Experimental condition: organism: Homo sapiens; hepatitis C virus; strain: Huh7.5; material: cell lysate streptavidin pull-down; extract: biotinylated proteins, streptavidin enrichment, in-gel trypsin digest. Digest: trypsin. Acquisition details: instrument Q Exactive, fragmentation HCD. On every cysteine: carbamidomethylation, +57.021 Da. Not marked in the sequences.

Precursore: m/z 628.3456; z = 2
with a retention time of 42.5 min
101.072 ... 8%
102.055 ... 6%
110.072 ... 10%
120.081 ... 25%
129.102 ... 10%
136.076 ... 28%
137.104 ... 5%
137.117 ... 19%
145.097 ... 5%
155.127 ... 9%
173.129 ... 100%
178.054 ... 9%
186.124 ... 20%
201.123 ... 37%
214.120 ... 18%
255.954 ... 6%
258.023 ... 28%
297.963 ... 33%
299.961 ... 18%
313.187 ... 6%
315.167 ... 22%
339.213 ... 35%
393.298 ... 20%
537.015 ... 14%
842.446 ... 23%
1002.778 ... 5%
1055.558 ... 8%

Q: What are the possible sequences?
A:
#1 TVNVVQFEPSK(+8.01), probability 99%

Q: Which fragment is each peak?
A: y1 = 155.127; y3 = 339.213; y7 = 842.446; y9 = 1055.558; b2 = 201.123; b3 = 315.167; y1-H2O = 137.117; a2 = 173.129; int. VN-CO = 186.124; int. VN = 214.120; int. VNV = 313.187; imm(Q) = 101.072; imm(E) = 102.055; imm(F) = 120.081

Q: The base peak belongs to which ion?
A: The peak at m/z 173.129 belongs to a2, i.e. the first 2 residues (TV), charge 1+, minus CO.

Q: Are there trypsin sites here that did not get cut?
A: Missed sites: 0.

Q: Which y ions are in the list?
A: y1, y3, y7 and y9.

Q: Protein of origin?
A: Glycine--tRNA ligase (GARS1, P41250, Homo sapiens), residues 491 to 501.